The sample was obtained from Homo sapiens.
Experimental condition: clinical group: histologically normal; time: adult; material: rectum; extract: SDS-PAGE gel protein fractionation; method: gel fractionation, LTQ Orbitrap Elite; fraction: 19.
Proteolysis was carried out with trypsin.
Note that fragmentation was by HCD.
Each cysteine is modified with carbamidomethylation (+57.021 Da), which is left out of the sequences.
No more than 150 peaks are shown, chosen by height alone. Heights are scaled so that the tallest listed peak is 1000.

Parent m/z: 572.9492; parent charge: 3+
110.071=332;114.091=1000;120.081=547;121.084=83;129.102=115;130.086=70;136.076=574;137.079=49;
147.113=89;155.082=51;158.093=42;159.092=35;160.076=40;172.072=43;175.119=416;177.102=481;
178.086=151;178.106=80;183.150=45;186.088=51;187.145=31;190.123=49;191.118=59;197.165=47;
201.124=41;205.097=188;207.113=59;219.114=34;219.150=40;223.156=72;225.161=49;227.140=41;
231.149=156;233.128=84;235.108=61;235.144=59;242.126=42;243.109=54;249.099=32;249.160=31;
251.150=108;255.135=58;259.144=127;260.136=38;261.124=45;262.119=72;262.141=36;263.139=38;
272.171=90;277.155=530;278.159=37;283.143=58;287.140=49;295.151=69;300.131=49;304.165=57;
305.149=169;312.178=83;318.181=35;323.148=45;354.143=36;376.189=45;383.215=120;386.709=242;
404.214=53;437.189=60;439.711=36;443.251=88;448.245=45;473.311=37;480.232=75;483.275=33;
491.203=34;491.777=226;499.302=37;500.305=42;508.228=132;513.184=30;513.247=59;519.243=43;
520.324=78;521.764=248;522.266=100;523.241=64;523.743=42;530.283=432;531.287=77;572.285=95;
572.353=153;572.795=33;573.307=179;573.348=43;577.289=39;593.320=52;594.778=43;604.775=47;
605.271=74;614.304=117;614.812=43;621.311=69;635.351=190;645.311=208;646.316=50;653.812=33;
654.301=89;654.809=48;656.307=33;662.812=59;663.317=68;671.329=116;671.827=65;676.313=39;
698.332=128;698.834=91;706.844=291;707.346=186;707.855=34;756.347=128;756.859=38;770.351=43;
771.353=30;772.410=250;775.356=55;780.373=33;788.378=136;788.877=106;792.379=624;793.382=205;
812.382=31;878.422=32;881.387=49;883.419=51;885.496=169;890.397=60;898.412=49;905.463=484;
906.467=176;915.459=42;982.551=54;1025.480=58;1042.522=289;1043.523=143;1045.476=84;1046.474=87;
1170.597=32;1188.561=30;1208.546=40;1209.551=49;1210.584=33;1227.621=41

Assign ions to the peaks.
175.12 is y1, 312.18 is y2, 383.22 is y3, 530.28 is y4, 645.31 is y5, 792.38 is y6, 905.46 is y7, 1042.52 is y8, 521.76 is y8++, 614.30 is y10++, 671.33 is y11++, 706.84 is y12++, 788.38 is y13++, 305.15 is b2, 376.19 is b3, 158.09 is y1-NH3, 295.15 is y2-NH3, 775.36 is y6-NH3, 513.25 is y8-NH3++, 1210.58 is y10-NH3, 662.81 is y11-NH3++, 698.33 is y12-NH3++, 287.14 is b2-H2O, 114.09 is a1, 277.16 is a2, 172.07 is NG internal, 186.09 is AN internal, 191.12 is FA-CO internal, 207.11 is YA-CO internal, 219.11 is FA internal, 223.16 is HL-CO internal, 235.11 is YA internal, 243.11 is ANG internal, 251.15 is HL internal, 300.13 is NGQ internal, 323.15 is GQH internal, 437.19 is NGQH internal, 110.07 is H immonium, 120.08 is F immonium, 136.08 is Y immonium, 121.08 is F immonium M+1, 137.08 is Y immonium M+1, 278.16 is a2 M+1, 522.27 is y8++ M+1, 531.29 is y4 M+1, 646.32 is y5 M+1, 663.32 is y11-NH3++ M+1, 671.83 is y11++ M+1, 698.83 is y12-NH3++ M+1, 707.35 is y12++ M+1, 788.88 is y13++ M+1, 793.38 is y6 M+1, 906.47 is y7 M+1, 1043.52 is y8 M+1

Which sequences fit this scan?
[Acetyl]-VYANGQHLFDFAHR (prob. 99%)